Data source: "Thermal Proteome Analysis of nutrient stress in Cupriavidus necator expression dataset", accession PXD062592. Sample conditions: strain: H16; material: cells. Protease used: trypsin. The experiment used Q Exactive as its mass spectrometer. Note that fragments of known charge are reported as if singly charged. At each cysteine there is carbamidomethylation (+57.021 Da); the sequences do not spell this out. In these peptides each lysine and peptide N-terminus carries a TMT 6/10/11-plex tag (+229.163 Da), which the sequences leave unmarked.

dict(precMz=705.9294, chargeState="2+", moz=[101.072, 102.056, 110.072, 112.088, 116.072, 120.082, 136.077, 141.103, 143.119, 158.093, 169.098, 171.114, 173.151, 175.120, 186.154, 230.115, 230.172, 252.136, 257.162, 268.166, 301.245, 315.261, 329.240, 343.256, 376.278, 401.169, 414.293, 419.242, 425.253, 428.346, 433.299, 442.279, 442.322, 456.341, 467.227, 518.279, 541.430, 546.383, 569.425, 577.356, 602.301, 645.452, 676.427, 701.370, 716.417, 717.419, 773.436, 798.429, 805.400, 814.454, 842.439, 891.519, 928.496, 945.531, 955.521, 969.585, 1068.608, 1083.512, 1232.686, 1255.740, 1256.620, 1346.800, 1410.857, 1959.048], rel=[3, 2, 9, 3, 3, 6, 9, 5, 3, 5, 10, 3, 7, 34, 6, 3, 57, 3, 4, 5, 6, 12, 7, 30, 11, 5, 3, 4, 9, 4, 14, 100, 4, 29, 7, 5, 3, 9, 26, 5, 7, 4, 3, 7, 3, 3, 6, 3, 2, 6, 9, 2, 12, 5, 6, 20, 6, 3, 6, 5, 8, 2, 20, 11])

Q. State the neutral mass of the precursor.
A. Take the m/z, subtract 1.00728, multiply what remains by 2, and you get 1409.844 Da.

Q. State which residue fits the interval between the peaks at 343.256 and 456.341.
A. The distance between the peaks is 113.085, which fits the residue mass of leucine or isoleucine (L/I), 113.084.

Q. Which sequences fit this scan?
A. {"LILPTSDPAVR": 0.99}

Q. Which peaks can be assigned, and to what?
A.
  442.279 y_4+
  230.172 whole tag
  175.120 y_1+
  343.256 b_1+
  456.341 b_2+
  569.425 b_3+
  1410.857 p+
  969.585 b_7+
  315.261 a_1+
  169.098 internal-PA
  842.439 y_8+
  425.253 y_4-NH3+
  1068.608 y_10+
  955.521 y_9+
  158.093 y_1-NH3+
  401.169 internal-PTSD
  268.166 internal-PAV
  141.103 internal-PA-CO
  428.346 a_2+
  257.162 y_2-NH3+
  143.119 internal-AV-CO
  112.088 imm(R-NH3)
  541.430 a_3+
  171.114 internal-AV

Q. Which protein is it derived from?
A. ATP phosphoribosyltransferase (hisG, Q0K686), residues 46 to 56.

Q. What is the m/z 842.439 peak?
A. Peak m/z 842.439 -> y_8+: the last 8 residues (PTSDPAVR), charge 1+.

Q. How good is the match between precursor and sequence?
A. The theoretical m/z is 705.9295, which gives an error of -0.2 ppm.